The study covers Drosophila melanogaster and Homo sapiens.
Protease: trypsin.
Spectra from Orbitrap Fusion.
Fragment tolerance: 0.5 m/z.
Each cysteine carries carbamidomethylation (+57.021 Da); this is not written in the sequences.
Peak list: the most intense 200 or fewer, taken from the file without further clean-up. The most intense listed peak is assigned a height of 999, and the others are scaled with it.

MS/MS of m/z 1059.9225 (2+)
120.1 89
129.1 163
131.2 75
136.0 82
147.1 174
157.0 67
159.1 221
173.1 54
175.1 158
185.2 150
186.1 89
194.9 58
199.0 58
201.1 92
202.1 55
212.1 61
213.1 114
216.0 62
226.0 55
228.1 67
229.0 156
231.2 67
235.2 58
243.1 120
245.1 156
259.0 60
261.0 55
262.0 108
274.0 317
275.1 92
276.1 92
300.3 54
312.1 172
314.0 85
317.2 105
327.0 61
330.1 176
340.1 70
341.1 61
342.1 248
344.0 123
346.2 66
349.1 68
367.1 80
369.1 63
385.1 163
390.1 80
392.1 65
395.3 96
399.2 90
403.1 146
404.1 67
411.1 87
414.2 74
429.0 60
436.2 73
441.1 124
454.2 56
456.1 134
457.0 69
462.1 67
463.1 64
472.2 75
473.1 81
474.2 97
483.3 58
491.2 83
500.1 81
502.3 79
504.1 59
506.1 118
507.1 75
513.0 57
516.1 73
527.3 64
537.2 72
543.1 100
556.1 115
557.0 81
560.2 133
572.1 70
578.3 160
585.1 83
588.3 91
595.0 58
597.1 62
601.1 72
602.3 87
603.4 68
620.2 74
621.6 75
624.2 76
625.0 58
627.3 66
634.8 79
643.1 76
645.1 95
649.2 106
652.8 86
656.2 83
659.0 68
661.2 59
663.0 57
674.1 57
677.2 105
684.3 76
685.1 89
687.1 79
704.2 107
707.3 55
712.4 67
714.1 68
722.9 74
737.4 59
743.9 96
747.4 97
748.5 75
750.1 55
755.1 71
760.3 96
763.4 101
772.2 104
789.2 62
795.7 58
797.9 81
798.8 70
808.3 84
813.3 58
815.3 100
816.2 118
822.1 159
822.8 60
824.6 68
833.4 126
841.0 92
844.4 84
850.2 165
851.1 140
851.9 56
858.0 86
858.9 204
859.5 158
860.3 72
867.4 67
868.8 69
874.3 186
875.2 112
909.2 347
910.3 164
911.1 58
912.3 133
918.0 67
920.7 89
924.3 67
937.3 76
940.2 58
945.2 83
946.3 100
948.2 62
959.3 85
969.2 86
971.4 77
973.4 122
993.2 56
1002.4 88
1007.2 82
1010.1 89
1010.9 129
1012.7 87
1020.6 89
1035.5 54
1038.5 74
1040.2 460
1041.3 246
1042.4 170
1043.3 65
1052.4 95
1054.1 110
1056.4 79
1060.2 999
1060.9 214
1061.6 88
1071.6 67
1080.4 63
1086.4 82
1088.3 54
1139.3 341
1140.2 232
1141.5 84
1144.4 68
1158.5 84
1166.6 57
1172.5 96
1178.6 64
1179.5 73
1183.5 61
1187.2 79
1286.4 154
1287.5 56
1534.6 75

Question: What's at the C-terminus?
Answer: R, arginine.

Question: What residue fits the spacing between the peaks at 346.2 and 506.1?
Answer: Observed difference: 159.9. Matching residue: cysteine (C) with carbamidomethylation. Residue mass: 160.0.

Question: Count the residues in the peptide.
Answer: A total of 18 residues.

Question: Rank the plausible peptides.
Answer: SADEPMTTFVMCNECGNR, almost certain

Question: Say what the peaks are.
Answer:
y1	175.1
y3	346.2
y4	506.1
y7	909.2
y8	1040.2
y9	1139.3
y10	1286.4
y14++	858.9
b2	159.1
b3	274.0
b4	403.1
b5	500.1
b8	833.4
b4-H2O	385.1
b7-H2O	714.1
b8-H2O	815.3
a7	704.2
F immonium	120.1
y7 M+1	910.3
y8 M+1	1041.3
y9 M+1	1140.2
y10 M+1	1287.5

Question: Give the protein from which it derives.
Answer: Transcription elongation factor S-II (TfIIS, P20232, Drosophila melanogaster), residues 292 to 309.